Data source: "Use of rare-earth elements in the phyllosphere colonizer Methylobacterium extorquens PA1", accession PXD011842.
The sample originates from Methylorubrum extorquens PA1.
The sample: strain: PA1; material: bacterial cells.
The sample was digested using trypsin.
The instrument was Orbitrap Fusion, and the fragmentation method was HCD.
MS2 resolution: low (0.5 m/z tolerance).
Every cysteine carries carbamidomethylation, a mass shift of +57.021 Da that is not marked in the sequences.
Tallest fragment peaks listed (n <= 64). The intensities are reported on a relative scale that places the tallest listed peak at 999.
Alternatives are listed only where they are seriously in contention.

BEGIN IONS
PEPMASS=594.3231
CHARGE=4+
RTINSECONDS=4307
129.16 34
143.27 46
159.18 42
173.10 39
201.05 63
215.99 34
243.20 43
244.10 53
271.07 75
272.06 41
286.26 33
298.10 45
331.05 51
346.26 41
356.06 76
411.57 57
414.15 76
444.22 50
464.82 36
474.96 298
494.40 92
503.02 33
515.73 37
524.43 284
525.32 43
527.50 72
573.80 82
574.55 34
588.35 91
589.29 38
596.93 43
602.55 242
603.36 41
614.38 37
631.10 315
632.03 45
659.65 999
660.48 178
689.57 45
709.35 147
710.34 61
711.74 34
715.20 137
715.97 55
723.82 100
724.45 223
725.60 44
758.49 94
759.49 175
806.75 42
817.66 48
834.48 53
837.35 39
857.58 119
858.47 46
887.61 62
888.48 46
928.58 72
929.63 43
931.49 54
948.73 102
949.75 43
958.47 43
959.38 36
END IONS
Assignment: KWVISAGDAEGGGVVPFLYRPR
Confidence: 99%
Modifications: none
Monoisotopic mass: 2373.2593 Da
Mass error: +1.7 ppm
Backbone bonds with an ion: 10 of 21
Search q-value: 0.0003
Organism: Methylorubrum extorquens
Residues whose order the peaks leave open: K1-I4, A6-D8, P16-R22
Peaks accounted for: 948.73 y7, 474.96 y7++, 524.43 y8++, 573.80 y9++, 602.55 y10++, 631.10 y11++, 659.65 y12++, 723.82 y13++, 759.49 y14++, 527.50 b4, 614.38 b5, 857.58 b8, 928.58 b9, 715.20 y13-H2O++, 159.18 imm. W, 858.47 b8 isotope, 929.63 b9 isotope, 949.75 y7 isotope